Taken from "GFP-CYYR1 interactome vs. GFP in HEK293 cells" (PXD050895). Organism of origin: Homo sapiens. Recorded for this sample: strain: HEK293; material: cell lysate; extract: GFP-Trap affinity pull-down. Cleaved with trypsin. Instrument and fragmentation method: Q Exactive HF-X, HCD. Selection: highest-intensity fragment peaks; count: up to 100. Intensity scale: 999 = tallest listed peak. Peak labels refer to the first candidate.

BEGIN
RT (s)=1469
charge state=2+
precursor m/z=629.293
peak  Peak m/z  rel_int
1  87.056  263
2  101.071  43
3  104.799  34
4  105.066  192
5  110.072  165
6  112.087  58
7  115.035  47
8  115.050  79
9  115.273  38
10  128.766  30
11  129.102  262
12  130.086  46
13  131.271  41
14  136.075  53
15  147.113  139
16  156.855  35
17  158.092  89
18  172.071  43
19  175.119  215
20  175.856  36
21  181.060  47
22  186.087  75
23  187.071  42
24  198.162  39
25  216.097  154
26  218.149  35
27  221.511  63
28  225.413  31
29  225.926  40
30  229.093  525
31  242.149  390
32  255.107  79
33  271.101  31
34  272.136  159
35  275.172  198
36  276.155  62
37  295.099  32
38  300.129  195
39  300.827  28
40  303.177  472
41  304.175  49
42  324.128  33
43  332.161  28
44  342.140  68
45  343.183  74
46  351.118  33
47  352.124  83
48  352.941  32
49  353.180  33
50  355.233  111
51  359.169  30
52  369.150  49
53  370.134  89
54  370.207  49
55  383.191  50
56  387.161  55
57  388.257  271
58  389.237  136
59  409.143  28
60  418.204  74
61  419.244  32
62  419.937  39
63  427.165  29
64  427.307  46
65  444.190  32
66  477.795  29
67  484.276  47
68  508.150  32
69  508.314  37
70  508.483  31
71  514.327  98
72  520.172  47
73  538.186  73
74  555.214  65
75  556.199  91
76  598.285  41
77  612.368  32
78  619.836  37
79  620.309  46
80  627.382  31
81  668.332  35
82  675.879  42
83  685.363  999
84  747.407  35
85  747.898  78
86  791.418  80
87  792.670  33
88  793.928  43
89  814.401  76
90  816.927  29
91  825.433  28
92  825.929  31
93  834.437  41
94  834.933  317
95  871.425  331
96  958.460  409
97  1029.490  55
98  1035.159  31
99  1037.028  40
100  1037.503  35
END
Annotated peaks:
y6	685.363
b3	229.093
y2	303.177
y9	958.460
y8	871.425
a2	87.056
y1	175.119
b4	300.129
a4	272.136
int(ASG)	216.097
b7-NH3	556.199
b5-NH3	370.134
y1-NH3	158.092
b2	115.050
y7	814.401
int(NA)	186.087
y6++	343.183
y3	418.204
b7-H2O	555.214
Imm-R-NH3	112.087
y10	1029.490
b5	387.161
int(PGLD)	383.191
b5-H2O	369.150
Imm-Q	101.071
int(GN)	172.071
int(GE)	187.071
y6-NH3	668.332
b6	444.190
a5	359.169
Sequence: GGNASGEPGLDQR (99%)
Mods: none; Formula: C49H80N18O21; From protein: Lysine-specific demethylase 3B (KDM3B, Q7LBC6); Location: 326-338; Taxon: Homo sapiens; Neutral mass: 1256.571 Da; Residues whose order the peaks leave open: P8-L10